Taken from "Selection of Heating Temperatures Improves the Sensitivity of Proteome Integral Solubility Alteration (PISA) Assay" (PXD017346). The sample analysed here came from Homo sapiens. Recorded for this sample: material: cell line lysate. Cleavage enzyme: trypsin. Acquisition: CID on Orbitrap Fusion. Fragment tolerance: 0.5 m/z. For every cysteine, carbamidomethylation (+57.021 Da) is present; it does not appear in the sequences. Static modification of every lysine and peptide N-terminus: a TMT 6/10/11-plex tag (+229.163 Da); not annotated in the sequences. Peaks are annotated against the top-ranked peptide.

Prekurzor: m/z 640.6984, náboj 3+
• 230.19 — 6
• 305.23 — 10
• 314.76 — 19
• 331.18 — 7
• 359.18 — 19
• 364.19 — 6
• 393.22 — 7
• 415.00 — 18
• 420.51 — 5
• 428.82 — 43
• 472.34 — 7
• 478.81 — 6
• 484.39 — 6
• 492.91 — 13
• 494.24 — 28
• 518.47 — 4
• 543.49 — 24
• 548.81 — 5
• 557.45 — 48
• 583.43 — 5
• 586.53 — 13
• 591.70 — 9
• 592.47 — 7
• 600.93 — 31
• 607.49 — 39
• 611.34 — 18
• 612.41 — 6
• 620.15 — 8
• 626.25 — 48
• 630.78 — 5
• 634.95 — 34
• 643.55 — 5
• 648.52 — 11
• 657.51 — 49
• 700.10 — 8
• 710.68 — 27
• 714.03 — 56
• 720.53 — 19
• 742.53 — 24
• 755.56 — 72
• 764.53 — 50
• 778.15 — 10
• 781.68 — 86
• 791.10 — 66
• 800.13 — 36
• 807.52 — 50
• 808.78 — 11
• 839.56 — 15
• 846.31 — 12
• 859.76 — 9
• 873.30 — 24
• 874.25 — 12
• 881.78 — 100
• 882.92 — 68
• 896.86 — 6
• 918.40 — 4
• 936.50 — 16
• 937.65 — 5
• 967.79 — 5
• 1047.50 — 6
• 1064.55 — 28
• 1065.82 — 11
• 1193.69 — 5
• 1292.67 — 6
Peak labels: 393.22 -> y3 | 494.24 -> y4 | 607.49 -> y5 | 720.53 -> y6 | 807.52 -> y7 | 936.50 -> y8 | 1064.55 -> y9 | 1193.69 -> y10 | 1292.67 -> y11 | 781.68 -> y13^2 | 359.18 -> b1 | 472.34 -> b2 | 314.76 -> b3^2 | 364.19 -> b4^2 | 428.82 -> b5^2 | 492.91 -> b6^2 | 557.45 -> b7^2 | 600.93 -> b8^2 | 657.51 -> b9^2 | 714.03 -> b10^2 | 764.53 -> b11^2 | 800.13 -> b12^2 | 873.30 -> b13^2 | 305.23 -> y2-NH3 | 1047.50 -> y9-NH3 | 611.34 -> b3-NH3 | 839.56 -> b5-NH3 | 648.52 -> b9-H2O^2 | 755.56 -> b11-H2O^2 | 791.10 -> b12-H2O^2 | 331.18 -> a1 | 634.95 -> precursor-H2O^3 | 612.41 -> b3-NH3 M+1 | 937.65 -> y8 M+1
Sequence: ELRVEQESLLTAFR (confident, 99%)
Molecular formula: C82[13C]4H143N22[15N]O26 | Theoretical neutral mass: 1919.0679 Da | Precursor mass error: +2.8 ppm | Cleavages seen: 13 of 13 | Taxon: Homo sapiens | Order not fixed by the main ion series: none